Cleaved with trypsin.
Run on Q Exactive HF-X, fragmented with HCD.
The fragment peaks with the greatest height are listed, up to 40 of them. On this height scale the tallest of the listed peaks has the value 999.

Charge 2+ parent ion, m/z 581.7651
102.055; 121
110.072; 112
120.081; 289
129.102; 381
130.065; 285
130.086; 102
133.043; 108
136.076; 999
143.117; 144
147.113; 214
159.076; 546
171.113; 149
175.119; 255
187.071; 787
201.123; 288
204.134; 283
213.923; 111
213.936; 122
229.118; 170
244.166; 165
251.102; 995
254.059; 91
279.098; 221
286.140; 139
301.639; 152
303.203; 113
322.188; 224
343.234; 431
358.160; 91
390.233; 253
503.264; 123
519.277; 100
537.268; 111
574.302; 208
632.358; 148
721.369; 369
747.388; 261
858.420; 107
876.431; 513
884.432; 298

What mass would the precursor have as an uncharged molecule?
1161.516 Da = 2 × (m/z − 1.00728).

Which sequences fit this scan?
DYYFAC(cam)PVK
Confidence: firm, 99%
Competing matches: none found

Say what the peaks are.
[(147.113, "y1+"), (343.234, "y3+"), (503.264, "y4+"), (574.302, "y5+"), (721.369, "y6+"), (884.432, "y7+"), (279.098, "b2+"), (129.102, "y1-H2O+"), (130.086, "y1-NH3+"), (251.102, "a2+"), (120.081, "imm. F"), (133.043, "imm. C(cam)"), (136.076, "imm. Y")]
Probable second peptide in the scan: DAVEDLESVGK, charge 2, m/z 581.29; its peaks: b2+ 187.071, y2+ 204.134, b3+ 286.140, y3+ 303.203, y4+ 390.233, y5+ 519.277, y6+ 632.358, y7+ 747.388, y8+ 876.431